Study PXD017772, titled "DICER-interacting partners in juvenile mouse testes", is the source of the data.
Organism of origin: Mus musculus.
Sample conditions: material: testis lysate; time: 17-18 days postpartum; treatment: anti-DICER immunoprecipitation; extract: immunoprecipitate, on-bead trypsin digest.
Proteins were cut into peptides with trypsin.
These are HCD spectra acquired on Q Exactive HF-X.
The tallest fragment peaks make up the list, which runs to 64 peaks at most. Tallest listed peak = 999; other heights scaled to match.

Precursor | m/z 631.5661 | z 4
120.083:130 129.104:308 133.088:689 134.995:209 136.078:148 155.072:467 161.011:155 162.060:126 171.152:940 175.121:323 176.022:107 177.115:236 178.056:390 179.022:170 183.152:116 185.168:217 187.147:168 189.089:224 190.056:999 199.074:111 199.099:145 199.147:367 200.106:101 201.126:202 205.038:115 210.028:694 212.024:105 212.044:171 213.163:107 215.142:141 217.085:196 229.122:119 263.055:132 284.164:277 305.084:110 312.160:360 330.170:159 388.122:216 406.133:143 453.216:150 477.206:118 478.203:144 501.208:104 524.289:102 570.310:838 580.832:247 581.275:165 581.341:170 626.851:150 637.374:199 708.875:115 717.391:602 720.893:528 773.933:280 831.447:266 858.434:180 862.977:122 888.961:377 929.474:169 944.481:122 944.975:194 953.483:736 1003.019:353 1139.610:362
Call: [Acetyl]-M[Oxidation]DTLVEDDIC[Carbamidomethyl]ILNHEKAHRR - 90%
PTMs: acetylation on the N-terminus, oxidation on M1 and carbamidomethylation on C10; Theoretical neutral mass: 2522.2006 Da; Backbone bonds with an ion: 13 of 19; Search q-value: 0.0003; Organism: Mus musculus; Measured neutral mass: 2522.235 Da; Residues the ladder does not order: N13-R19
Annotated peaks: 175.121 = y1, 524.289 = y8 2+, 580.832 = y9 2+, 637.374 = y10 2+, 717.391 = y11 2+, 773.933 = y12 2+, 831.447 = y13 2+, 888.961 = y14 2+, 953.483 = y15 2+, 1003.019 = y16 2+, 190.056 = b1, 305.084 = b2, 406.133 = b3, 708.875 = y11-NH3 2+, 944.481 = y15-H2O 2+, 944.975 = y15-NH3 2+, 388.122 = b3-H2O, 501.208 = b4-H2O, 162.060 = a1, 312.160 = int(DTL-H2O), 330.170 = int(DTL)